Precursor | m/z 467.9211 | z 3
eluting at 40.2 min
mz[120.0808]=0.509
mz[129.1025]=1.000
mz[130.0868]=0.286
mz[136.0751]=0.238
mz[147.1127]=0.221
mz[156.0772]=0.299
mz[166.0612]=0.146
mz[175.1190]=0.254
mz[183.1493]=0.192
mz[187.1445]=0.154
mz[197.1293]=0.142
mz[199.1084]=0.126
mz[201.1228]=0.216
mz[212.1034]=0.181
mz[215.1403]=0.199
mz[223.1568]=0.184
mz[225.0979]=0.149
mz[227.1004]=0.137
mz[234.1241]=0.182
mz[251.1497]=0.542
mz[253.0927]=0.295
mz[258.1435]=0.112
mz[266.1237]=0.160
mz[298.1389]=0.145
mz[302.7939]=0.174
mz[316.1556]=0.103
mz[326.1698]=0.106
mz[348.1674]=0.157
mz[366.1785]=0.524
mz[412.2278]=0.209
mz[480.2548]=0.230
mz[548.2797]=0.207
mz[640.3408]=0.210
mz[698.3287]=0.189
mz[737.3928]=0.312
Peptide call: LHDISVPLDHQK
Probability correct: 99%
Also possible: none found
PTMs: none
Molecular formula: C62H100N18O19
Theoretical neutral mass: 1400.7412 Da
Precursor error: +0.2 ppm
Share of listed intensity explained: 48%
Cleavages seen: 6 of 11
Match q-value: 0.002
Measured neutral mass: 1400.741 Da
Residues whose order the peaks leave open: L1-H2, I4-V6, L8-D9, H10-Q11
Interpreted peaks: y(1)-H2O 129.1025, y(1)-NH3 130.0868, y(1) 147.1127, a(2) 223.1568, b(2) 251.1497, y(2)-NH3 258.1435, internal-PLD 326.1698, b(3)-H2O 348.1674, b(3) 366.1785, y(3) 412.2278, b(5)-H2O 548.2797, y(5) 640.3408, y(6) 737.3928

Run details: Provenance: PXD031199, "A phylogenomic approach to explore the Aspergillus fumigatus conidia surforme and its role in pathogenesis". Trypsin shaving of 1e9 conidia for 5 min at 37 C, filtered, acidified, dried; nanoLC (C18, 90 min gradient) on Q Exactive HF, Top15 DDA, positive mode. Recorded for this sample: material: conidial surface peptides (trypsin shaving); medium: potato dextrose agar. The digesting enzyme was trypsin. Instrument of acquisition: Q Exactive HF.